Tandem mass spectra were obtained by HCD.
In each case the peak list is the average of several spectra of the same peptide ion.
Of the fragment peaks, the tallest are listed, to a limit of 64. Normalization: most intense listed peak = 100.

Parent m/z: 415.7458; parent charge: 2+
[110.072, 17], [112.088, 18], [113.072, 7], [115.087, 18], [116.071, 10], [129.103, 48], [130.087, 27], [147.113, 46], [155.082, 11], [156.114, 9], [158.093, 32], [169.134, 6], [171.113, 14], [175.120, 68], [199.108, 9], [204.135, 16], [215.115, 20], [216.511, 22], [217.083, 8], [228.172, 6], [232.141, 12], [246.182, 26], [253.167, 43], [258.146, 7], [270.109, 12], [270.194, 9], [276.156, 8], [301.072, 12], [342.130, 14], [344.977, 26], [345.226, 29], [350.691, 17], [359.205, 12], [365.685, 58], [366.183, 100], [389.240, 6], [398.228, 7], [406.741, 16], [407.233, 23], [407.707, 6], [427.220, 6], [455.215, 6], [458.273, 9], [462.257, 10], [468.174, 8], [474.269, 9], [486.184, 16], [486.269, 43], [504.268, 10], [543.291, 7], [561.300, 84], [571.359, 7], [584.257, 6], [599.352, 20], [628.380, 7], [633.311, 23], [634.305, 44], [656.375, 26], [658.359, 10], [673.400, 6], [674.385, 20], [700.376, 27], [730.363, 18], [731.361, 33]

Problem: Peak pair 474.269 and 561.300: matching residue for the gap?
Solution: The gap comes to 87.031. The residue that fits is serine (S), residue mass 87.032.

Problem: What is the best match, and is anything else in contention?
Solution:
* LRSEIGR (prob. 0.99)

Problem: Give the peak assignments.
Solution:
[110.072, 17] unknown, [112.088, 18] imm(R-NH3), [113.072, 7] unknown, [115.087, 18] unknown, [116.071, 10] unknown, [129.103, 48] unknown, [130.087, 27] unknown, [147.113, 46] unknown, [155.082, 11] unknown, [156.114, 9] unknown, [158.093, 32] y1-NH3, [169.134, 6] unknown, [171.113, 14] unknown, [175.120, 68] y1, [199.108, 9] unknown, [204.135, 16] unknown, [215.115, 20] y2-NH3, [216.511, 22] unknown, [217.083, 8] unknown, [228.172, 6] unknown, [232.141, 12] y2, [246.182, 26] unknown, [253.167, 43] b2-NH3, [258.146, 7] unknown, [270.109, 12] unknown, [270.194, 9] b2, [276.156, 8] unknown, [301.072, 12] unknown, [342.130, 14] unknown, [344.977, 26] unknown, [345.226, 29] y3, [350.691, 17] y6-NH3++, [359.205, 12] y6++, [365.685, 58] unknown, [366.183, 100] unknown, [389.240, 6] unknown, [398.228, 7] unknown, [406.741, 16] prec-H2O++, [407.233, 23] prec-NH3++, [407.707, 6] unknown, [427.220, 6] unknown, [455.215, 6] unknown, [458.273, 9] a4, [462.257, 10] unknown, [468.174, 8] unknown, [474.269, 9] y4, [486.184, 16] unknown, [486.269, 43] b4, [504.268, 10] unknown, [543.291, 7] y5-H2O, [561.300, 84] y5, [571.359, 7] a5, [584.257, 6] unknown, [599.352, 20] b5, [628.380, 7] a6, [633.311, 23] unknown, [634.305, 44] unknown, [656.375, 26] b6, [658.359, 10] unknown, [673.400, 6] unknown, [674.385, 20] unknown, [700.376, 27] y6-NH3, [730.363, 18] unknown, [731.361, 33] unknown

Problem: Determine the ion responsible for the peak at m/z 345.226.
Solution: Assignment for m/z 345.226: y3, i.e. the last 3 residues (IGR), charge 1+.

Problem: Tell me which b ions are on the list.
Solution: b2, b4, b5 and b6.